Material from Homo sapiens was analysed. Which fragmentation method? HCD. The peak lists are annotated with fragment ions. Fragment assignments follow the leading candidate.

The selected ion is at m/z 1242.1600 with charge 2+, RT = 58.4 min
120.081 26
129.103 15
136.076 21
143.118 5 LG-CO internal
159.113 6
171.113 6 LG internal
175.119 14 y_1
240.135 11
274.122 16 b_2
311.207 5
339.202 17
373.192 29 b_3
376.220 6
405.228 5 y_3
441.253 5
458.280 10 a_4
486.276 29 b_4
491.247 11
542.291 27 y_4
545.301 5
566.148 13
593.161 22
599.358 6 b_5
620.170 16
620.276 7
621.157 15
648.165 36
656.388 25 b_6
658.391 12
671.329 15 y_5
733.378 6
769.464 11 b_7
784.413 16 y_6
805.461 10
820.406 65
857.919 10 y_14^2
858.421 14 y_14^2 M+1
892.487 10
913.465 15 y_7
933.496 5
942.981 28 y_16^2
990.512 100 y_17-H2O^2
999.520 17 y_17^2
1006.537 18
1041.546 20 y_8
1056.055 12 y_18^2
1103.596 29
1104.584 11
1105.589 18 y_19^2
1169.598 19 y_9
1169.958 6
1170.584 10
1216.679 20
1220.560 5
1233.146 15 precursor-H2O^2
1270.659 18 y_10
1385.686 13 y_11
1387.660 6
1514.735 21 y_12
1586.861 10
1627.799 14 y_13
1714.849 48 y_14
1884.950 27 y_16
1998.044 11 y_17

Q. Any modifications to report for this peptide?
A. Yes, the peptide bears carbamidomethylation on C2.

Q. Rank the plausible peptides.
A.
1) IC[Carbamidomethyl]VLLGISLEDTQKELEHMVR [0.99]

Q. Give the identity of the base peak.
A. The identity of the m/z 990.512 peak is y_17-H2O^2: the last 17 residues (LGISLEDTQKELEHMVR), charge 2+ after loss of water.

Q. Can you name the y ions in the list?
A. y1, y3, y4, y5, y6, y7, y8, y9, y10, y11, y12, y13, y14, y16, y17, y18 and y19.

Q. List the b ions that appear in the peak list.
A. b2, b3, b4, b5, b6 and b7.